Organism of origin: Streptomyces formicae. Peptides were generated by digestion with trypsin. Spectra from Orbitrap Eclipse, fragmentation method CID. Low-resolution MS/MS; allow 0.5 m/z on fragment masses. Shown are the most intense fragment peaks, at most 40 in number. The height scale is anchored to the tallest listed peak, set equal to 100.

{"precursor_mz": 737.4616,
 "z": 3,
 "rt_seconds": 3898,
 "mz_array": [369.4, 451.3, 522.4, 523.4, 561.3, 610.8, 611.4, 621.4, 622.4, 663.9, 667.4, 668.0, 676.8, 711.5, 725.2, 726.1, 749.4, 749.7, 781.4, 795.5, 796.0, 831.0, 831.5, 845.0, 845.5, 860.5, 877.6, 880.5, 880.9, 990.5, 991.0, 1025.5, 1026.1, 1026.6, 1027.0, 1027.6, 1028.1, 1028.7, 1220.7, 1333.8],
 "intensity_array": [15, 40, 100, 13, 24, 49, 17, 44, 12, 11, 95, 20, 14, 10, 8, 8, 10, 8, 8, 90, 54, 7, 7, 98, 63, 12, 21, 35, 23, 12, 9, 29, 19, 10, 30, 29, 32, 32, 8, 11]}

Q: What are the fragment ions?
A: 522.4 -> y2, 845.0 -> b10++, 667.4 -> b7++, 795.5 -> b9++, 610.8 -> b6++, 621.4 -> y3, 451.3 -> y1, 880.5 -> b11++, 561.3 -> b5++, 877.6 -> y5, 369.4 -> b1++, 523.4 -> y2 13C, 860.5 -> y5-NH3, 990.5 -> y6, 622.4 -> y3 13C, 1333.8 -> b7, 749.4 -> y4, 1220.7 -> b6

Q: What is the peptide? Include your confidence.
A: {"[TMTpro]-K[TMTpro]PSAEVLQQVAK[TMTpro]": "confident, 99%"}

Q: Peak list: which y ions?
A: y1, y2, y3, y4, y5 and y6.

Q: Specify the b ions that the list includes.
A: b1, b5, b6, b7, b9, b10 and b11.

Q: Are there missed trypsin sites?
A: Zero.